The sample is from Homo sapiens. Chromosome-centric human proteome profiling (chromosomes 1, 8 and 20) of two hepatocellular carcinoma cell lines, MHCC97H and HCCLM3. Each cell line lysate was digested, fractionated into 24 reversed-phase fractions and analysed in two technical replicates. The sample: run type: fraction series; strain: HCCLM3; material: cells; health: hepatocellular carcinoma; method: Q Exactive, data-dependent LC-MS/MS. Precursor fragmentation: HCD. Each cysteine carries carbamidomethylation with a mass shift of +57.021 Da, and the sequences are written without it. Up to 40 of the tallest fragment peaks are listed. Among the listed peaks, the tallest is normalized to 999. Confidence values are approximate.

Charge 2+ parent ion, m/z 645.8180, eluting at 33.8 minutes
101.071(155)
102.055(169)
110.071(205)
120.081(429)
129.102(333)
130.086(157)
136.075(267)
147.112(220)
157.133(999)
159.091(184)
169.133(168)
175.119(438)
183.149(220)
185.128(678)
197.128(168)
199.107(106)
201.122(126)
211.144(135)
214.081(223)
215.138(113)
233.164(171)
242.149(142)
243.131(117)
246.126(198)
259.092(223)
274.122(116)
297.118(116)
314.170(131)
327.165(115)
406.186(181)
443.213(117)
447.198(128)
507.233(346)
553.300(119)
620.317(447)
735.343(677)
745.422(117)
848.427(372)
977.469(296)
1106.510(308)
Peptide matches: {"ALEELDLTACR": "99%"}
PTMs: only the fixed ones
Bond coverage: 8 of 10
From protein: F-box/LRR-repeat protein 15 (FBXL15, Q9H469)
Species: Homo sapiens
Measured neutral mass: 1289.621 Da
Order not fixed by the main ion series: A1-L2, A9-C10
Peak labels: 102.055 imm(E), 157.133 a2+, 175.119 y1+, 185.128 b2+, 197.128 int LT-H2O, 215.138 int LT, 243.131 int LE, 259.092 int EE, 314.170 b3+, 406.186 y3+, 443.213 b4+, 507.233 y4+, 620.317 y5+, 735.343 y6+, 848.427 y7+, 977.469 y8+, 1106.510 y9+